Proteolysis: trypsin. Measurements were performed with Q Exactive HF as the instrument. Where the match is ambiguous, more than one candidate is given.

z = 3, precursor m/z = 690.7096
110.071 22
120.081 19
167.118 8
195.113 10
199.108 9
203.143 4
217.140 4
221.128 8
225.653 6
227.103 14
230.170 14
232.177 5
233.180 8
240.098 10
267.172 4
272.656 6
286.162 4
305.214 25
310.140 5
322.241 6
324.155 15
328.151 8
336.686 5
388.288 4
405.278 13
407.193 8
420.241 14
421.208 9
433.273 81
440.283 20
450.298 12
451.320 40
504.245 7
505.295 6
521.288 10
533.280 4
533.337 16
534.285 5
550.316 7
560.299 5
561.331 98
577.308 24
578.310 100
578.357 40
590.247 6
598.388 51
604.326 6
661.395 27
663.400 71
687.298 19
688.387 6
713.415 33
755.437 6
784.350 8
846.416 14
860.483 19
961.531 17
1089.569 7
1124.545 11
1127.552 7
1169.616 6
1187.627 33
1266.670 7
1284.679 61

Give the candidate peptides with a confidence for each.
1. (tmtpro)-QQQPPPETFDFK(tmtpro) | almost certain

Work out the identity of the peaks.
ion	m/z
immonium F	120.081
internal-PP-CO	167.118
internal-PP	195.113
internal-PE-CO	199.108
internal-PE	227.103
intact tag	305.214
internal-PET-H2O	310.140
internal-PPE	324.155
internal-PET	328.151
a1	405.278
internal-PPPE	421.208
b1	433.273
y1	451.320
a2	533.337
b2	561.331
internal-PETFD	590.247
y2	598.388
a3	661.395
internal-PPETFD	687.298
y3	713.415
y4	860.483
y5	961.531
y7-H2O	1169.616
y7	1187.627
y8-H2O	1266.670
y8	1284.679

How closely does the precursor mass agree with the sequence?
Since the calculated m/z is 690.7099, the error works out to -0.4 ppm.

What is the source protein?
Dynactin subunit 1 (Dctn1, P28023), residues 544 to 555; the same sequence is also encoded elsewhere (other genes: 1).

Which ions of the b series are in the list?
b1 and b2.